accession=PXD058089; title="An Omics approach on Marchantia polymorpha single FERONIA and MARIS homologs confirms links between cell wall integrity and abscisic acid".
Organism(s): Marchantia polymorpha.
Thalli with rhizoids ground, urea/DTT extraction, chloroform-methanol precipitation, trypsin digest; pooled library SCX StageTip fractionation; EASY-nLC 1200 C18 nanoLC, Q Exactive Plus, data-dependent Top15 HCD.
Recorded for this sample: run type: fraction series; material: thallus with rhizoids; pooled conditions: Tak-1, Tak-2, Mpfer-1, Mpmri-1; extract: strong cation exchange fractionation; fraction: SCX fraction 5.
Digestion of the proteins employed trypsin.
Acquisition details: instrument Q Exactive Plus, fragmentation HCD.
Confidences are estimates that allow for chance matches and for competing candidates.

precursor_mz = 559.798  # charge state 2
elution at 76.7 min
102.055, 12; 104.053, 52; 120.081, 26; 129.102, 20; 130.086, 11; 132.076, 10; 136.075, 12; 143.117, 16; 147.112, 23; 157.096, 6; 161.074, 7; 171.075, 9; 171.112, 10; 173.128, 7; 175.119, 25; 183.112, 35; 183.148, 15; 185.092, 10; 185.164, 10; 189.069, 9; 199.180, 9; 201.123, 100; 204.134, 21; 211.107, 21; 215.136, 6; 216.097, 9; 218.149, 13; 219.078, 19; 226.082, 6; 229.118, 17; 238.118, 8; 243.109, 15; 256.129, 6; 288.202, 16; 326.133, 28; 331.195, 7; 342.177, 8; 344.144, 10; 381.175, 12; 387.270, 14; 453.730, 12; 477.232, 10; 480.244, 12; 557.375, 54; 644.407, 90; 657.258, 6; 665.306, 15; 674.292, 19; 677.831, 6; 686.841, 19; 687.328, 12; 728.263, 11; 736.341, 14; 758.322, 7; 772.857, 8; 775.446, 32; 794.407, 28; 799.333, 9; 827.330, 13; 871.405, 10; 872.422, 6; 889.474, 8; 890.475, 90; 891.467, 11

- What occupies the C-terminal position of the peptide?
  That is arginine (R).

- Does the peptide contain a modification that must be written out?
  No, none to report.

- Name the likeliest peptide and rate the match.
  EVDMSGLVLR
Reliability: 99%

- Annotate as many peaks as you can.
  [(102.06, "a1"), (104.05, "imm. M"), (143.12, "internal GL-28"), (171.11, "internal GL"), (175.12, "y1"), (201.12, "a2"), (211.11, "b2-18"), (219.08, "internal MS"), (229.12, "b2"), (288.20, "y2"), (326.13, "b3-18"), (344.14, "b3"), (387.27, "y3"), (557.38, "y5"), (644.41, "y6"), (775.45, "y7"), (890.48, "y8")]

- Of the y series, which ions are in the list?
  y1, y2, y3, y5, y6, y7 and y8.

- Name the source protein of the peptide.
  Uncharacterized protein (Mp_1g08660, A0AAF6AN07), residues 1195 to 1204 (not unique: other genes encoding it, 1).